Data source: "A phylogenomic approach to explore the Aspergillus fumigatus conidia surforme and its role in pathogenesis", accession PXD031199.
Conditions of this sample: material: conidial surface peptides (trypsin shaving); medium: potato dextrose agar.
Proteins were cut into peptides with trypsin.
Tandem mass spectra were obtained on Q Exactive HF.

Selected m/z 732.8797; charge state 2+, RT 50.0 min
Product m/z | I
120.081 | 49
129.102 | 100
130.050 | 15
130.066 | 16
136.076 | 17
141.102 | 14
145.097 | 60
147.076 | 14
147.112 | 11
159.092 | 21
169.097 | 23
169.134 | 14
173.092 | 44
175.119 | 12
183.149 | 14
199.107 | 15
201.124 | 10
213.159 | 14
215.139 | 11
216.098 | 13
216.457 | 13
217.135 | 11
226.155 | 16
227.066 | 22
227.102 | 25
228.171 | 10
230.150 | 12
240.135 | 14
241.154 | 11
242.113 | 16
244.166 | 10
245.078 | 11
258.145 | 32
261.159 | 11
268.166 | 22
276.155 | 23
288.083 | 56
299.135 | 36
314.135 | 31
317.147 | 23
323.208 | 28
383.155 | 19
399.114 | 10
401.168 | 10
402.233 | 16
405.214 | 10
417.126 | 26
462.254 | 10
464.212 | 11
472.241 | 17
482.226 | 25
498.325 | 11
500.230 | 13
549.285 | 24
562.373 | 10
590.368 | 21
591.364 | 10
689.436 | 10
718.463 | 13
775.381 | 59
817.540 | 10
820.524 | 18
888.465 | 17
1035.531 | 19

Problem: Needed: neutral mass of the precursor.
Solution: Multiplying (m/z − 1.00728) by 2 gives a neutral mass of 1463.745 Da.

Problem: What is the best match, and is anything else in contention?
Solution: TASGIFLPESSVKE
Conf.: 99%
Alternatives: -

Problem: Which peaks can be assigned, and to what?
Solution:
120.08	immonium F
130.05	y1-H2O
145.10	a2
173.09	b2
216.10	internal ASG
242.11	b3-H2O
258.15	y2-H2O
276.16	y2
299.14	b4-H2O
314.14	internal PES
317.15	b4
401.17	internal PESS
402.23	internal SSVK
405.21	internal SGIF
462.25	y4
549.29	y5
775.38	y7
888.47	y8
1035.53	y9

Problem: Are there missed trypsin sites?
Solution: Yes; the enzyme missed 1, after K13.

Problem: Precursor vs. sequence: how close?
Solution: Using the theoretical m/z of 732.8827, one obtains an error of -4.0 ppm.

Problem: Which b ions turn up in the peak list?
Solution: b2 and b4.